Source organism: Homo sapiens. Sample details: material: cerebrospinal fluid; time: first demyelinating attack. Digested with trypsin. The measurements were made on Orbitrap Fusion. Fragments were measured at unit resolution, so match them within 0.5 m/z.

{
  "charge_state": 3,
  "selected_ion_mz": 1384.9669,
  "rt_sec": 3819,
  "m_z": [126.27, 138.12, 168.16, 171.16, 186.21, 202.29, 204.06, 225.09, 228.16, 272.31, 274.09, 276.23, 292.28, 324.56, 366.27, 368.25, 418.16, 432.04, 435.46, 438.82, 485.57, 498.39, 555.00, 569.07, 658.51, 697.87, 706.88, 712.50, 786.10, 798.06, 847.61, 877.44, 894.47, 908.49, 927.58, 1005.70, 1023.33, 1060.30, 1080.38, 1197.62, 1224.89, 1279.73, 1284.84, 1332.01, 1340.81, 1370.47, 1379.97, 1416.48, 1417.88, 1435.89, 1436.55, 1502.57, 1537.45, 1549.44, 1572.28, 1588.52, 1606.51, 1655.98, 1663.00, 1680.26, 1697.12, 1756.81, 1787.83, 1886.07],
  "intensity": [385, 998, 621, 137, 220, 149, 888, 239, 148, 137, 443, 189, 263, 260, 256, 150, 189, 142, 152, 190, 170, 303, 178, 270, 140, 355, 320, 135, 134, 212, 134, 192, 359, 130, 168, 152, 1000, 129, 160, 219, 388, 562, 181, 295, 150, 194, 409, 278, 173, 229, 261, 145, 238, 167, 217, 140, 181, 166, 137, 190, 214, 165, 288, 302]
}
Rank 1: SHC[+57.0215]IAEVENDEMPADLPSLAADFVESKDVC[+57.0215]KNYAEAK [fairly high, 90%]
Elemental formula: C176H274N46O64S3
Theoretical neutral mass: 4151.8762 Da
Matched intensity: 20%
Cleavages seen: 8 of 36
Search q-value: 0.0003
Protein match: Albumin (ALB, P02768)
Taxon: Homo sapiens
Residues whose order the peaks leave open: S1-H2, C3-I4, E6-L19, A20-D22, F23-E25, S26-K27, D28-Y33, A34-K37
Ions assigned:
  225.09 b2
  418.16 y4
  498.39 b4
  569.07 b5
  706.88 y12 2+
  894.47 y15 2+
  908.49 b8-H2O
  1023.33 y18 2+
  1197.62 y10
  1787.83 y15